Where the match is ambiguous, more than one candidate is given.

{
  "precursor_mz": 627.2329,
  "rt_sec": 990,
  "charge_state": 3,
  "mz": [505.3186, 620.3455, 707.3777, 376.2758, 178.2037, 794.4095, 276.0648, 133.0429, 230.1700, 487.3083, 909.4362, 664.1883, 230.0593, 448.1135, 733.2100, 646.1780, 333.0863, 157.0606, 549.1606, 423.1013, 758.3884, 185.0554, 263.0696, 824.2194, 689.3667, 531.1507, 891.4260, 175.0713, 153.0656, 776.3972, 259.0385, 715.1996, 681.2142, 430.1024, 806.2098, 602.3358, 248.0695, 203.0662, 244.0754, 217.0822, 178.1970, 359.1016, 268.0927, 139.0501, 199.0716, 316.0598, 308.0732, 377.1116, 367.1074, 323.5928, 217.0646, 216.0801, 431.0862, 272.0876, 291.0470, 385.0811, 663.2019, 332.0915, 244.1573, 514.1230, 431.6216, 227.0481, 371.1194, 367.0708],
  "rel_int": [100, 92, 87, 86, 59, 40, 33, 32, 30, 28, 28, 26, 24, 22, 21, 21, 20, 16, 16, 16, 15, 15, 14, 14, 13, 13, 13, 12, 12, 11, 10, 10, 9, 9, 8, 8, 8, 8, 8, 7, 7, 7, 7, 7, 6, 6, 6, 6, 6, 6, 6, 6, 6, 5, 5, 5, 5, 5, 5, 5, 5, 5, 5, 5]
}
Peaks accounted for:
  376.2758 y1 +K(tmt)
  505.3186 y2 +E
  620.3455 y3 +D
  707.3777 y4 +S
  794.4095 y5 +S
  909.4362 y6 +D
  276.0648 b2 +C(cam)D
  333.0863 b3 +G
  448.1135 b4 +D
  549.1606 b5 +T
  664.1883 b6 +D
  824.2194 b7 +C(cam)
  487.3083 y2-H2O
  244.1573 y2-H2O(2+)
  602.3358 y3-H2O
  689.3667 y4-H2O
  776.3972 y5-H2O
  891.4260 y6-H2O
  430.1024 b4-H2O
  531.1507 b5-H2O
  646.1780 b6-H2O
  806.2098 b7-H2O
  133.0429 a1
  248.0695 a2
  157.0606 int. SS-H2O
  175.0713 int. SS
  185.0554 int. DS-H2O
  199.0716 int. DT-H2O
  203.0662 int. DS
  217.0822 int. DT
  263.0696 int. M(ox)D
  308.0732 int. C(cam)M(ox)
  359.1016 int. TDC(cam)-H2O
  377.1116 int. TDC(cam)
  423.1013 int. DC(cam)M(ox)
  230.1700 whole tag
Hits:
1) C(cam)DGDTDC(cam)M(ox)DSSDEK(tmt), very strong, 99%
PTMs: carbamidomethylation on C1, carbamidomethylation on C7, oxidation on M8 and a TMT 6/10/11-plex tag on K14 | Calculated mass: 1878.6757 Da | Mass error: +0.6 ppm | Intensity explained: 76% | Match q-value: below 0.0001 | Source protein: Prolow-density lipoprotein receptor-related protein 1 (Lrp1, Q91ZX7) | Residues: 1083-1096 | Protein's organism: Mus musculus | Stretches of unproven order: C1-D2

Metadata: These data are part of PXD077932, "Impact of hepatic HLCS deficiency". In terms of species, the sample is from Mus musculus. The digestion used trypsin. Instrument: Orbitrap Fusion Lumos (fragmentation by HCD).